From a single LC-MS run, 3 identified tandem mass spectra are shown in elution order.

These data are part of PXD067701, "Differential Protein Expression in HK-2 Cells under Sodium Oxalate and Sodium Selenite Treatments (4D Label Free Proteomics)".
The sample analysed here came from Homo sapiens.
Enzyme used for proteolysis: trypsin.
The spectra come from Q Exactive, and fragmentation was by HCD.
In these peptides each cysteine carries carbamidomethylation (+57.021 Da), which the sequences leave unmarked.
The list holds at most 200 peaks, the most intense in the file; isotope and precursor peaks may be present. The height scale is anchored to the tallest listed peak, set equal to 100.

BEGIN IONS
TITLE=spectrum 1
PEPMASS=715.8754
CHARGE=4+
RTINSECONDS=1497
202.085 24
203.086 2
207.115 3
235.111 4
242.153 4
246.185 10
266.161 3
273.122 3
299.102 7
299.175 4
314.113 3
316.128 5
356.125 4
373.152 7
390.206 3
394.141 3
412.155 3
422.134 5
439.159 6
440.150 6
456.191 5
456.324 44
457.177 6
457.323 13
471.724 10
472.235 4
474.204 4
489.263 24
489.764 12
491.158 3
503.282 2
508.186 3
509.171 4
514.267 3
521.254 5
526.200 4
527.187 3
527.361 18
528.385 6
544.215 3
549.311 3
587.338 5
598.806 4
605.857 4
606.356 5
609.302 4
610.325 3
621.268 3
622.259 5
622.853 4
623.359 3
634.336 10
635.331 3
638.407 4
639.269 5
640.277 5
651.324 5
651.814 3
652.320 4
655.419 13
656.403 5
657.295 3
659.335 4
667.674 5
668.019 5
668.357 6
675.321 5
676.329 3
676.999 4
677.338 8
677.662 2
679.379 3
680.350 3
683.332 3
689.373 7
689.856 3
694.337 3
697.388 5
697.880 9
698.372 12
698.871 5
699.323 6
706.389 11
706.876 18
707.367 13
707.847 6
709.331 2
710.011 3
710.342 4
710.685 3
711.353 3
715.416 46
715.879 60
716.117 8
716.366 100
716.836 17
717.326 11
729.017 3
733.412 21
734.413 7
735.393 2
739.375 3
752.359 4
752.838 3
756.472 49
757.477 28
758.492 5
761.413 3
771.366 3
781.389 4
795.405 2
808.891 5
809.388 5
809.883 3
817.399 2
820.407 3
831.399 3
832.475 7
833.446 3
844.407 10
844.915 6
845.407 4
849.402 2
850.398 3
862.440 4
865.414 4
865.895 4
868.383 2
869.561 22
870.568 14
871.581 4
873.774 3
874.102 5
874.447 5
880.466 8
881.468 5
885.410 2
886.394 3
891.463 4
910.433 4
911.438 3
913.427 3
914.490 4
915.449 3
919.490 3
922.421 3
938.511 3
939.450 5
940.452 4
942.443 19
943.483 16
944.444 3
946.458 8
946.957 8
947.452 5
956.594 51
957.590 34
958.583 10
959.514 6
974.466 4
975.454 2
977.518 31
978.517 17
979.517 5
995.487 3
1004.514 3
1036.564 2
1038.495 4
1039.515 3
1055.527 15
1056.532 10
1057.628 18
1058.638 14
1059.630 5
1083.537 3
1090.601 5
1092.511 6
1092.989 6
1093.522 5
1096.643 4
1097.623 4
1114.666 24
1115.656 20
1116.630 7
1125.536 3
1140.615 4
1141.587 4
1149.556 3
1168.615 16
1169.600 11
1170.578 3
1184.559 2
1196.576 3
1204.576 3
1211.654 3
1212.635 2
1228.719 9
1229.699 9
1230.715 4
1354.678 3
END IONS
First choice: LQGLHKPVYHALSDCGDHVVIMNTR
Estimated probability: 90%
From protein: Large ribosomal subunit protein uL13m (MRPL13, Q9BYD1); Neutral mass: 2859.472 Da
Matched peaks: b7-H2O (756.472), b7-H2O isotope (757.477), y6 (733.412), b19-H2O++ (1055.527), y5 (634.336), y15++ (844.407), b18+++ isotope (677.338), b17++ (946.458), b17++ isotope (946.957), y6 isotope (734.413), y7 (832.475), y19++ (1092.511), y15++ isotope (844.915), y14++ isotope (809.388), y14++ (808.891), y23+++ isotope (874.102), y11++ (651.324), y4 (521.254), b17++ 2nd isotope (947.452), b10++ (587.338), b18+++ (676.999), b2 (242.153), b3 (299.175), b19+++ isotope (710.342), y10 (1141.587), b23+++ (862.440), b11++ (622.853), b11++ isotope (623.359), b19+++ (710.011), y19-H2O++ (1083.537), y14++ 2nd isotope (809.883), y23+++ (873.774), y3 (390.206), b5 (549.311), b5-H2O++ (266.161)

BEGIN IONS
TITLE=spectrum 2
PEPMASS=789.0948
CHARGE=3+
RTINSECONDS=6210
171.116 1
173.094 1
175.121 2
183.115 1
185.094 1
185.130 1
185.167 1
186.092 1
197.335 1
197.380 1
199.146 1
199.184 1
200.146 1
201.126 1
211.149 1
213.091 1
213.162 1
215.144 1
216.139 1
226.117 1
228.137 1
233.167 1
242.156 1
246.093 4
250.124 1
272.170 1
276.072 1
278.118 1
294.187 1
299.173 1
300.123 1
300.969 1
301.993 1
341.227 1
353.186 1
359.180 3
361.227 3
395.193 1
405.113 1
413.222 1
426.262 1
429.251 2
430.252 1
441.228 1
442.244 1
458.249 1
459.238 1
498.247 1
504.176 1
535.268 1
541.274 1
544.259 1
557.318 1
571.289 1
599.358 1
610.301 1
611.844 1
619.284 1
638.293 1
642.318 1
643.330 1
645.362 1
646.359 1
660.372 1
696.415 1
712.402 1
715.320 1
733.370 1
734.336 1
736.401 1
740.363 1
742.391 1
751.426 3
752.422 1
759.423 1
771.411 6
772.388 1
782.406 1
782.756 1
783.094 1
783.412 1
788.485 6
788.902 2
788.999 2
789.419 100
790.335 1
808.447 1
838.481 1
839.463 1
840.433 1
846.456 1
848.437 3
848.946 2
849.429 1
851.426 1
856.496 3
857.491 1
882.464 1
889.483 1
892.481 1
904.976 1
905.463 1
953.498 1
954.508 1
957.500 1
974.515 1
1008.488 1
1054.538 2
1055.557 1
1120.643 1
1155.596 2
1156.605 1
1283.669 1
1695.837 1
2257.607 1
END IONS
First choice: MNLVVIPDSLQTTAMPQTLHR
Estimated probability: 99%
From protein: Immunoglobulin superfamily member 3 (IGSF3, O75054); Neutral mass: 2364.263 Da
Matched peaks: b2 (246.093), y6 (751.426), y15++ (848.437), b3 (359.180), y1 (175.121), y15++ isotope (848.946), y10 (1155.596), y9 (1054.538), y8 (953.498), b8 (882.464), y11 (1283.669), y6 isotope (752.422), a4 (430.252), y16++ (904.976), b4 (458.249), y10 isotope (1156.605), y8 isotope (954.508), y15 (1695.837), b4-NH3 (441.228), y13-H2O++ (733.370), PDS internal (300.123), b5 (557.318), y13++ (742.391), y11++ (642.318)

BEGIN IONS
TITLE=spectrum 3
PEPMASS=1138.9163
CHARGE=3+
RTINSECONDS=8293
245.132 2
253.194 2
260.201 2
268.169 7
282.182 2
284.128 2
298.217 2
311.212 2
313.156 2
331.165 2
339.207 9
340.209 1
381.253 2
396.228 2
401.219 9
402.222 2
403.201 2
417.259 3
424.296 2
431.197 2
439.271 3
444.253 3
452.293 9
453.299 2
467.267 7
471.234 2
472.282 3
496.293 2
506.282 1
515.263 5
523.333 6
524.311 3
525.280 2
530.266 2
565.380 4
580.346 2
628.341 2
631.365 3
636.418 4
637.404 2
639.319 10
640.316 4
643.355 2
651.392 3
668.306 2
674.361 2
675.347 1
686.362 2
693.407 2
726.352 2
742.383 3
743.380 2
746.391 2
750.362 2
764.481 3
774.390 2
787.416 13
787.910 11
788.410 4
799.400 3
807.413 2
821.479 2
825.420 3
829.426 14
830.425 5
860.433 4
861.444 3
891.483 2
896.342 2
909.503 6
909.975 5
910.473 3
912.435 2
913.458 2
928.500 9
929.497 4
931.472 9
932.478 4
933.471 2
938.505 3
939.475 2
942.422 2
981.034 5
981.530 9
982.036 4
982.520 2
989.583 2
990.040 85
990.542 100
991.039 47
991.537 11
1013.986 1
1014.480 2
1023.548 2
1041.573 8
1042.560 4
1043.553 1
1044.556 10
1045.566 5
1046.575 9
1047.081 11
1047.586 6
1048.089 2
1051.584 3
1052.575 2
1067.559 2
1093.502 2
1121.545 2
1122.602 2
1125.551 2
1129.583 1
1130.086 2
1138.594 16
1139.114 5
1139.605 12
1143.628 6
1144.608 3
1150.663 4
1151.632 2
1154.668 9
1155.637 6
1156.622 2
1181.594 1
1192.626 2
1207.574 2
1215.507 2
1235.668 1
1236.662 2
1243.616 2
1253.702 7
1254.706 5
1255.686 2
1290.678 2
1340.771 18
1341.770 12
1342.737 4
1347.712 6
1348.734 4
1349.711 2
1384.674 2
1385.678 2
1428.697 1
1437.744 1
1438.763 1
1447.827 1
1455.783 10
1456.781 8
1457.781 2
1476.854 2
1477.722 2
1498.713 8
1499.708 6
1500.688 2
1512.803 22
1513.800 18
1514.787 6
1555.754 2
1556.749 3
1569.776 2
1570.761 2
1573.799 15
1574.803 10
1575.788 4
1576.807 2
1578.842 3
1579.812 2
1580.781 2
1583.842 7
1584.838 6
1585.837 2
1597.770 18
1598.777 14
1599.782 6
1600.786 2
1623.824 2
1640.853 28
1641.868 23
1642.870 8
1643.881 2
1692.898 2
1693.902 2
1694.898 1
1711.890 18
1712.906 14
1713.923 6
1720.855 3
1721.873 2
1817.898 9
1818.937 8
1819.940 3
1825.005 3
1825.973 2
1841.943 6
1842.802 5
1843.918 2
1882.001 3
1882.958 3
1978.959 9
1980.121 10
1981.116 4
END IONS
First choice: TTQLIEMLHADMNVPFPEGFVIANDVDNKR
Estimated probability: 99%
From protein: RNA cytosine C(5)-methyltransferase NSUN2 (NSUN2, Q08J23); Neutral mass: 3413.727 Da
Matched peaks: b14 (1597.770), y14 (1573.799), b14 isotope (1598.777), y14++ (787.416), y14 isotope (1574.803), y9 (1044.556), y16 (1817.898), y8 (931.472), b13 (1498.713), b14 2nd isotope (1599.782), y10 (1143.628), y12 (1347.712), b16 (1841.943), b13 isotope (1499.708), y9 isotope (1045.566), y4-NH3 (515.263), y8 isotope (932.478), y7 (860.433), y15 (1720.855), b4 (444.253), y3 (417.259), y5 (631.365), b14++ (799.400), y7 isotope (861.444), b28++ (1556.749), PEGFV internal (530.266), FPEG internal (431.197), y11 (1290.678), b9 (1067.559), PEGFVI internal (643.355), PEG internal (284.128), b3 (331.165), y6 (746.391), b16-H2O++ (912.435), y12++ (674.361), b10-NH3 (1121.545), b12 (1384.674), b9-H2O++ (525.280), b14 3rd isotope (1600.786), b12 isotope (1385.678), b14-NH3 (1580.781), y26-NH3++ (1477.722), y8-H2O (913.458), b3-H2O (313.156)